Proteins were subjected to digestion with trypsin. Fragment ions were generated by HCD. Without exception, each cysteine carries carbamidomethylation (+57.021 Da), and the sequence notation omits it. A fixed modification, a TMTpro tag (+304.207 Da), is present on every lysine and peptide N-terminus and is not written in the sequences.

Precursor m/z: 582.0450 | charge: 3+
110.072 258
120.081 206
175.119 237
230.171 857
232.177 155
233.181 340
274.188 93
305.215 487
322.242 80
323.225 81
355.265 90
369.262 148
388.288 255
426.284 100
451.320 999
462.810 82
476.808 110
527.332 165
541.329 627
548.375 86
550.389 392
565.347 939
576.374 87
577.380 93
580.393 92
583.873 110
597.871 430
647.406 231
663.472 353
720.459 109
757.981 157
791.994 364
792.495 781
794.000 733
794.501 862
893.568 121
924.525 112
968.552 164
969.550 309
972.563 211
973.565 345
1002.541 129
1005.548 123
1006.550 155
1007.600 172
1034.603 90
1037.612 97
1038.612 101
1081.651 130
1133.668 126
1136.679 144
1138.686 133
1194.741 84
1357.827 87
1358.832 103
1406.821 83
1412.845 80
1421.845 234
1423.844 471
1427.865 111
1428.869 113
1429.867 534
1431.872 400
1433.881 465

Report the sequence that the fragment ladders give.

The neutral mass is 1743.113 Da for the 3+ precursor at m/z 582.0450.

y ladder (C-terminus first), start = water + proton (19.018):
y1 451.320: +432.302 = K(+304.21)
y2 550.389: +99.069 = V
y3 663.472: +113.083 = L/I
y5 893.568: +230.096 = a gap (could be E + T, or M + V, in either order)
y6 1007.600: +114.032 = N
From the final y ion to the whole peptide (MH+): 736.52 = K(+304.21) with the terminal +304.21

The b ladder begins at 1.007 (a proton) and is read from the N-terminus:
b(n) 1081.651: +1080.644 = an unresolved gap
b(n) 1194.741: +113.090 = L/I
Last b ion to whole peptide (MH+, less water): 531.37 = a gap (could be K(+304.21) + V, in either order)

Combined: KN[230.096]LVK. These steps give only the mass of each gap. Any L could be I.

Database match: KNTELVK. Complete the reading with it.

TE accounts for the 230.096 gap (calc. 230.090).
The peptide's calculated mass is 1743.108 Da.

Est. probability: 0.99
Assigned peaks: 451.320 (y1); 550.389 (y2); 663.472 (y3); 893.568 (y5); 1007.600 (y6); 369.262 (b1²⁺); 426.284 (b2²⁺); 476.808 (b3²⁺); 1081.651 (b4); 541.329 (b4²⁺); 1194.741 (b5); 597.871 (b5²⁺); 647.406 (b6²⁺); 576.374 (precursor-NH3³⁺); 305.215 (tag ion)